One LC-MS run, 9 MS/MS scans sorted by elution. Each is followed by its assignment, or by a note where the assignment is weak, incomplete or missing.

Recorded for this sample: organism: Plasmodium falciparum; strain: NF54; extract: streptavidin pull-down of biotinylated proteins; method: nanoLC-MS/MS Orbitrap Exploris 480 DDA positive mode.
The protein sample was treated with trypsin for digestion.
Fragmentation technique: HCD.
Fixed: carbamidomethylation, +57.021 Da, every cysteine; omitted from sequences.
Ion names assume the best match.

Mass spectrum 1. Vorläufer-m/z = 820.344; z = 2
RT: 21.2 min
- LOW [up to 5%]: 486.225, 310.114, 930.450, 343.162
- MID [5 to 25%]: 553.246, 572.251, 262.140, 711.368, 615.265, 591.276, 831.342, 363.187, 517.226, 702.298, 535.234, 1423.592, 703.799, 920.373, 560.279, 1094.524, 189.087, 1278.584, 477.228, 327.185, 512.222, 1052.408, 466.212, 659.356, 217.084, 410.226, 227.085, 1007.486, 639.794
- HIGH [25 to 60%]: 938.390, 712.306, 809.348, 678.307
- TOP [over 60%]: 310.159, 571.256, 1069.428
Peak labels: 262.140 -> y2 +DK, 363.187 -> y3 +T, 477.228 -> y4 +N, 591.276 -> y5 +N, 678.307 -> y6 +S, 809.348 -> y7 +M, 938.390 -> y8 +E, 1069.428 -> y9 +M, 1423.592 -> y10 +K[Biotin], 712.306 -> y10 2+, 217.084 -> b2 +SE, 571.256 -> b3 +K[Biotin], 702.298 -> b4 +M, 831.342 -> b5 +E, 920.373 -> y8-H2O, 1052.408 -> y9-NH3, 703.799 -> y10-NH3 2+, 553.246 -> b3-H2O, 189.087 -> a2, 486.225 -> int K[Biotin]M, 615.265 -> int EK[Biotin]M
Call: SEK[Biotin]MEMSNNTDK
Confidence in the match: 0.90
Alternative assignments: none close

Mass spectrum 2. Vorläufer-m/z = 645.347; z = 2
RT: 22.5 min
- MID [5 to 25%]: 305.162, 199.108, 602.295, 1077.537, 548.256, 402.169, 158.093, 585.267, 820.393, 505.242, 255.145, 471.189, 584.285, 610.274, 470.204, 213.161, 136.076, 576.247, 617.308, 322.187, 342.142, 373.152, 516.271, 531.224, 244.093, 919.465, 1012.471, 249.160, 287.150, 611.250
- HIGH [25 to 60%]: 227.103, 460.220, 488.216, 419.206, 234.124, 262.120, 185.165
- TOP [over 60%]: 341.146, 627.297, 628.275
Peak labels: 820.393 -> y7, 919.465 -> y8 +V, 1077.537 -> y10 +SA, 213.161 -> b2 +IV, 602.295 -> y5-NH3, 185.165 -> a2
Call: IVSAVSNFNNPK
Confidence in the match: 0.50
Alternative assignments: none close

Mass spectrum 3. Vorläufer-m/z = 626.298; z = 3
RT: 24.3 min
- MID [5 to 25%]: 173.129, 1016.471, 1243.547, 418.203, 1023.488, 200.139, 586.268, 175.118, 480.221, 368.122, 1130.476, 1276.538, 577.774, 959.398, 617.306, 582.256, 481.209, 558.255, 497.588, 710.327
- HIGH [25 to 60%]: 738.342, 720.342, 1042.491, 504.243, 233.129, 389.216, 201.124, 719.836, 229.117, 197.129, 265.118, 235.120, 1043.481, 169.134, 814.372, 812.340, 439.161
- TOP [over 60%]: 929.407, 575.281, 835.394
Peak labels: 389.216 -> y3 +NQK, 504.243 -> y4 +N[Deamidated], 575.281 -> y5 +A, 738.342 -> y6 +Y, 835.394 -> y7 +P, 418.203 -> y7 2+, 229.117 -> b2 +ID, 814.372 -> b7, 929.407 -> b8 +D, 1042.491 -> b9 +I, 558.255 -> y5-NH3, 201.124 -> a2, 368.122 -> int HDD, 439.161 -> int AHDD, 481.209 -> int HDDI
Call: IDYVAHDDIPYAN[Deamidated]NQK
Confidence in the match: 0.95
Alternative assignments: none close

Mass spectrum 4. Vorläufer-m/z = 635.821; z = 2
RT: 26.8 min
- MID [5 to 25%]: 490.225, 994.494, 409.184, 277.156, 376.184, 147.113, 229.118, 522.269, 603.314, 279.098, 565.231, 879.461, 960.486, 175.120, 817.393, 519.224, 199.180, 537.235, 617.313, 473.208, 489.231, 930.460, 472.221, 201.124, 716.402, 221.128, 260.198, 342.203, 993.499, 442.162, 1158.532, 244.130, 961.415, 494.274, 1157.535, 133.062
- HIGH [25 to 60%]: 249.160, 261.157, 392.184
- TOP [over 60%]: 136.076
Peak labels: 147.113 -> y1 +K, 261.157 -> y2 +N, 376.184 -> y3 +N[Deamidated], 490.225 -> y4 +N, 603.314 -> y5 +I, 716.402 -> y6 +L, 879.461 -> y7 +Y, 994.494 -> y8 +D, 1157.535 -> y9 +Y, 277.156 -> b2 +IY, 392.184 -> b3 +D, 244.130 -> y2-NH3, 473.208 -> y4-NH3, 489.231 -> y8-NH3 2+, 537.235 -> b4-H2O, 249.160 -> a2, 279.098 -> int YD, 442.162 -> int YDY, 136.076 -> imm(Y), 1158.532 -> y9 M+1
Call: IYDYLINN[Deamidated]NK
Confidence in the match: 0.95
Alternative assignments: none close

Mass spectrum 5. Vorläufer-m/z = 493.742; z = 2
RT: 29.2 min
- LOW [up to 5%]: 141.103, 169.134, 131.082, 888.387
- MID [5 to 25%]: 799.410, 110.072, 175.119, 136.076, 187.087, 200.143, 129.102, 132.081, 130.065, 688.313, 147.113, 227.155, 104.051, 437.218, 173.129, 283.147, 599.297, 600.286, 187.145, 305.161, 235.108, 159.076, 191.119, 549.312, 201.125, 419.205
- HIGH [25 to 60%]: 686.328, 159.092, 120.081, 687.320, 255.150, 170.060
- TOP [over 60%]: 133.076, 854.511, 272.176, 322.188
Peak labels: 175.119 -> y1 +R, 322.188 -> y2 +F, 437.218 -> y3 +N[Deamidated], 600.286 -> y4 +Y, 687.320 -> y5 +S, 305.161 -> y2-NH3, 419.205 -> y3-H2O, 272.176 -> a2, 120.081 -> imm(F), 136.076 -> imm(Y), 159.092 -> imm(W)
Call: WISYN[Deamidated]FR
Confidence in the match: 0.99
Alternative assignments: none close

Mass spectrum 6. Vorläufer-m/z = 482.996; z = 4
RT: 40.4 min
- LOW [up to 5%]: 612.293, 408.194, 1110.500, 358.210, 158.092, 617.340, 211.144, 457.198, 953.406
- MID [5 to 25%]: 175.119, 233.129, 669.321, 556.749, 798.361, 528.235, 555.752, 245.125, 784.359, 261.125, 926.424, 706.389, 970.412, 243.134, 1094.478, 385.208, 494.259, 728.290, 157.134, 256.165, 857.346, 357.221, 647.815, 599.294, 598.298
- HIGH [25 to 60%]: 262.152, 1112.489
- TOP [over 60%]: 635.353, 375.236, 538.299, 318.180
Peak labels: 175.119 -> y1 +R, 262.152 -> y2 +S, 375.236 -> y3 +I, 635.353 -> y5 +LM[Oxidation], 318.180 -> y5 2+, 1094.478 -> b10, 158.092 -> y1-NH3, 245.125 -> y2-NH3, 357.221 -> y3-H2O, 358.210 -> y3-NH3, 617.340 -> y5-H2O, 261.125 -> int LM[Oxidation]
Call: FGANFTNLDNSLLM[Oxidation]ISR
Confidence in the match: 0.90
Alternative assignments: none close

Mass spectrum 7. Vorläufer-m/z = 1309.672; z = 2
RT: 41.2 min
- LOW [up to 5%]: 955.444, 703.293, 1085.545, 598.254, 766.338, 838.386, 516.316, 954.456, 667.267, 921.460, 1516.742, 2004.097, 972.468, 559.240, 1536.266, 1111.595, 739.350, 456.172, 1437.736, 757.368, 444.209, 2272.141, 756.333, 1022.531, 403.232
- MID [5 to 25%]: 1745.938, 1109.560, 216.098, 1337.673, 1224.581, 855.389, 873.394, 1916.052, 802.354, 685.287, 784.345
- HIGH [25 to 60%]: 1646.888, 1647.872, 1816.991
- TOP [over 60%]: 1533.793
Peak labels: 1533.793 -> y13, 1646.888 -> y14 +L, 1745.938 -> y15 +V, 1816.991 -> y16 +A, 802.354 -> b8, 873.394 -> b9 +A, 972.468 -> b10 +V, 1085.545 -> b11 +L, 1516.742 -> y13-NH3, 784.345 -> b8-H2O, 855.389 -> b9-H2O, 954.456 -> b10-H2O, 955.444 -> b10-NH3, 216.098 -> int NT
Call: STALQEGDAVLELTEQKINTMVLD
Confidence in the match: 0.50
Alternative assignments: STALQEGDVALELTEQKINTMVLD [0.05]
These differ by one swap of neighbours.

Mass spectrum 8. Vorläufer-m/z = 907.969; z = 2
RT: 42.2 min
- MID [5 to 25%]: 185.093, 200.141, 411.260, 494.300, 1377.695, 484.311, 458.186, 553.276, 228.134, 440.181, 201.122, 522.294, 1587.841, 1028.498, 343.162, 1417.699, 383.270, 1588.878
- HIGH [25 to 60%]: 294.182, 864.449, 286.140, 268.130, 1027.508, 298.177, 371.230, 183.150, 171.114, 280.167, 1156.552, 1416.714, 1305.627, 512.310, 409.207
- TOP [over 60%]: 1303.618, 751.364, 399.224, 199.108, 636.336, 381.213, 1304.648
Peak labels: 294.182 -> y2 +FK, 409.207 -> y3 +D, 522.294 -> y4 +I, 636.336 -> y5 +N, 751.364 -> y6 +N[Deamidated], 864.449 -> y7 +I, 1027.508 -> y8 +Y, 1156.552 -> y9 +E, 1303.618 -> y10 +F, 1416.714 -> y11 +I, 199.108 -> b2 +TP, 286.140 -> b3 +S, 399.224 -> b4 +L, 512.310 -> b5 +I, 268.130 -> b3-H2O, 381.213 -> b4-H2O, 494.300 -> b5-H2O, 171.114 -> a2, 371.230 -> a4, 484.311 -> a5, 185.093 -> int PS, 200.141 -> int NI-CO, 201.122 -> int SL, 228.134 -> int NI, 280.167 -> int PSL-H2O, 298.177 -> int PSL, 343.162 -> int IN[Deamidated]N, 411.260 -> int PSLI, 440.181 -> int FEY, 458.186 -> int N[Deamidated]NID
Call: TPSLIFEYIN[Deamidated]NIDFK
Confidence in the match: 0.95
Alternative assignments: none close

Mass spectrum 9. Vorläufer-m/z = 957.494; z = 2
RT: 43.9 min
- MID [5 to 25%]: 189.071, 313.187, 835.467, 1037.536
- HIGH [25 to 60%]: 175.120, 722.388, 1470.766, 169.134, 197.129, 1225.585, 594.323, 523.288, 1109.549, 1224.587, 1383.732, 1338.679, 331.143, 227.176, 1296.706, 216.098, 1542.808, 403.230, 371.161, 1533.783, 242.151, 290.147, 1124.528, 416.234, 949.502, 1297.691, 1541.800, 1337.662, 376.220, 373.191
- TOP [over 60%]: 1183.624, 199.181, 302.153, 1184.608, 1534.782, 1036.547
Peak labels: 376.220 -> y4, 523.288 -> y5 +F, 594.323 -> y6 +A, 722.388 -> y8 +GA, 835.467 -> y9 +L, 949.502 -> y10 +N, 1036.547 -> y11 +S, 1183.624 -> y12 +F, 1296.706 -> y13 +I, 1383.732 -> y14 +S, 1470.766 -> y15 +S, 1541.800 -> y16 +A, 189.071 -> b2 +MG, 302.153 -> b3 +I, 373.191 -> b4 +A, 242.151 -> int GIA, 313.187 -> int GIAA, 1542.808 -> y16 M+1
Call: MGIAASSIFSNLGAAFGTAK
Confidence in the match: 0.99
Alternative assignments: none close